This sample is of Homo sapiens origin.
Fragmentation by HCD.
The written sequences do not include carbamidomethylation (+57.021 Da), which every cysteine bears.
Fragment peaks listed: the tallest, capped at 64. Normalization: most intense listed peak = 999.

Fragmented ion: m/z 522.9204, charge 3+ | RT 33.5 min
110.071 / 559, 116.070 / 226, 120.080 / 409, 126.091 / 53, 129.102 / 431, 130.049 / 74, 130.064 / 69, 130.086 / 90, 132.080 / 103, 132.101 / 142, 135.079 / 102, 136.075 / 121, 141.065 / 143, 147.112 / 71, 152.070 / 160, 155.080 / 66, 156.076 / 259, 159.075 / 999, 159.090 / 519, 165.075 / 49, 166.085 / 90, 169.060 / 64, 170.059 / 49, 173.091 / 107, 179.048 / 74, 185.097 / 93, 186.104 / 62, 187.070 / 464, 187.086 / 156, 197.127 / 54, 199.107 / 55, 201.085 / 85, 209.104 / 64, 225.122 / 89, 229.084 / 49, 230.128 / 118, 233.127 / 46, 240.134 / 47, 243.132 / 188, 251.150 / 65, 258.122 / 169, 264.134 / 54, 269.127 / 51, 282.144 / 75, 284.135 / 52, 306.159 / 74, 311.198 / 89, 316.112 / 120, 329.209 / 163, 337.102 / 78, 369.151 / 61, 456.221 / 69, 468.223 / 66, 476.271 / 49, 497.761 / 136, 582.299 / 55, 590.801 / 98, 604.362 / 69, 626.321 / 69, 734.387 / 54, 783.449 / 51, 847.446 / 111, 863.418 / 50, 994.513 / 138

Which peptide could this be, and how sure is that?
DAEAWFNEKSKEL
Conf.: confident, 99%

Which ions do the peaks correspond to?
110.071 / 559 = ?, 116.070 / 226 = ?, 120.080 / 409 = imm. F, 126.091 / 53 = ?, 129.102 / 431 = ?, 130.049 / 74 = ?, 130.064 / 69 = ?, 130.086 / 90 = ?, 132.080 / 103 = ?, 132.101 / 142 = y1+, 135.079 / 102 = ?, 136.075 / 121 = ?, 141.065 / 143 = ?, 147.112 / 71 = ?, 152.070 / 160 = ?, 155.080 / 66 = ?, 156.076 / 259 = ?, 159.075 / 999 = a2+, 159.090 / 519 = imm. W, 165.075 / 49 = ?, 166.085 / 90 = ?, 169.060 / 64 = b2-H2O+, 170.059 / 49 = ?, 173.091 / 107 = int(AE-CO), 179.048 / 74 = ?, 185.097 / 93 = ?, 186.104 / 62 = ?, 187.070 / 464 = b2+, 187.086 / 156 = ?, 197.127 / 54 = ?, 199.107 / 55 = ?, 201.085 / 85 = int(AE), 209.104 / 64 = ?, 225.122 / 89 = ?, 229.084 / 49 = ?, 230.128 / 118 = y4-NH3++, 233.127 / 46 = ?, 240.134 / 47 = ?, 243.132 / 188 = y2-H2O+, 251.150 / 65 = ?, 258.122 / 169 = int(AW), 264.134 / 54 = ?, 269.127 / 51 = ?, 282.144 / 75 = ?, 284.135 / 52 = ?, 306.159 / 74 = ?, 311.198 / 89 = ?, 316.112 / 120 = b3+, 329.209 / 163 = ?, 337.102 / 78 = ?, 369.151 / 61 = ?, 456.221 / 69 = ?, 468.223 / 66 = ?, 476.271 / 49 = y4+, 497.761 / 136 = y8++, 582.299 / 55 = ?, 590.801 / 98 = y9++, 604.362 / 69 = y5+, 626.321 / 69 = y10++, 734.387 / 54 = ?, 783.449 / 51 = ?, 847.446 / 111 = y7+, 863.418 / 50 = ?, 994.513 / 138 = y8+

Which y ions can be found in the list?
y1, y4, y5, y7, y8, y9 and y10.

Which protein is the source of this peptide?
Keratin, type I cytoskeletal 10 (KRT10, P13645), residues 335 to 347.

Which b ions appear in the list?
b2 and b3.